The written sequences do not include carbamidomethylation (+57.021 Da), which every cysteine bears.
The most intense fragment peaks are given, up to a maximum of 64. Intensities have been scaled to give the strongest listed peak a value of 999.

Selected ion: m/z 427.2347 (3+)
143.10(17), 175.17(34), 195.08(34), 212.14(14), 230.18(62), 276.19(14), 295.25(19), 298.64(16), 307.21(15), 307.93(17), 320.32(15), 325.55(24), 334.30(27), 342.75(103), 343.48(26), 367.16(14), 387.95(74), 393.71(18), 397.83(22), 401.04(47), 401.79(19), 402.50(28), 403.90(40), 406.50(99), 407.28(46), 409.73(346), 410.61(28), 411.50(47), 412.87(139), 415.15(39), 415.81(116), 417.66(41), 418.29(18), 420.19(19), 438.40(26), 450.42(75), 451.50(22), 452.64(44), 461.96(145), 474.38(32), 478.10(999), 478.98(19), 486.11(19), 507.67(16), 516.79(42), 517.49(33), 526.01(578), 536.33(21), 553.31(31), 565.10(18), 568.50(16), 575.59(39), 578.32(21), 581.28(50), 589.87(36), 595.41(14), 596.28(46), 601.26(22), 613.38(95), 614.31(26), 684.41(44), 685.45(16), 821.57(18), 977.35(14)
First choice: TQKTHAYFKR (0.99)
Chemical formula: C58H90N18O15
Theoretical neutral mass: 1278.6833 Da
Explained intensity: 34%
Backbone bonds with an ion: 8 of 9
Neutral mass: 1278.682 Da
Order not shown by the fragments: F8-K9
Peak annotations:
ion	m/z
y8^2	526.01
y7^2	461.96
b7^2	415.81
y5^2	342.75
y4	613.38
y3	450.42
b2	230.18
y6^2	411.50
y5	684.41
y9^2	589.87
y1	175.17
b9^2	553.31
y4 M+1	614.31
y3 M+1	451.50
b5-18	578.32
y5 M+1	685.45

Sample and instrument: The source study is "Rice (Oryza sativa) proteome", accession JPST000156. Taxon: Oryza sativa. Tryptic digests of cultured rice cell proteins, optionally fractionated by SCX or IEF; nanoLC-MS/MS on an LTQ Orbitrap hybrid ion trap-orbitrap. Sample conditions: material: undifferentiated cultured cells; extract: tryptic digest. The digesting enzyme was trypsin. Note that the instrument was LTQ Orbitrap. The fragment scans are low resolution (about ±0.5 m/z).